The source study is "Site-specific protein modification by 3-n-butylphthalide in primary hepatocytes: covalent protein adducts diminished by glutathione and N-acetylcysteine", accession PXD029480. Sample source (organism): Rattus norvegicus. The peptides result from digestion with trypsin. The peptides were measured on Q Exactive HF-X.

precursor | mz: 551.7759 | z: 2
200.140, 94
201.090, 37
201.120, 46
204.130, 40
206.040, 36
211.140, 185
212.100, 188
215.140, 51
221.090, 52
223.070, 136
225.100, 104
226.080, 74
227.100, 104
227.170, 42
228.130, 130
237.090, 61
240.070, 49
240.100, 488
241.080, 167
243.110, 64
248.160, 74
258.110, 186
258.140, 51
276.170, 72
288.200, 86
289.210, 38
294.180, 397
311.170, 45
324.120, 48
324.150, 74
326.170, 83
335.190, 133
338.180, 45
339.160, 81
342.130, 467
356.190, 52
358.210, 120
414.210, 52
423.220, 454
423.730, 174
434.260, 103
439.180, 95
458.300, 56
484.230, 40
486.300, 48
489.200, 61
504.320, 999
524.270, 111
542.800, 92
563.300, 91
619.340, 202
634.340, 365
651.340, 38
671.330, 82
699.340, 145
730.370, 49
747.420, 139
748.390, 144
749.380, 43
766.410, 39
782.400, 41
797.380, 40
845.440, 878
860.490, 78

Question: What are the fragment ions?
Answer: {"240.100": "b2-H2O", "241.080": "b2-NH3", "258.110": "b2", "276.170": "y2-H2O", "294.180": "y2", "324.120": "int(PED-H2O)", "326.170": "int(DPL)", "342.130": "int(PED)", "358.210": "int(PLF)", "423.220": "y7++", "439.180": "int(PEDP)", "504.320": "y4", "619.340": "y5", "730.370": "y6-H2O", "748.390": "y6", "845.440": "y7"}

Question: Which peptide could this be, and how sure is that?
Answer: EQPEDPLFK
Confidence: high
Competing matches: none

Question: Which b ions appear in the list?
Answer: b2.

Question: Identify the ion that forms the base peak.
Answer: The signal at m/z 504.320 corresponds to y4, namely the last 4 residues (PLFK), charge 1+.

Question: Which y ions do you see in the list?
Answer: y2, y4, y5, y6 and y7.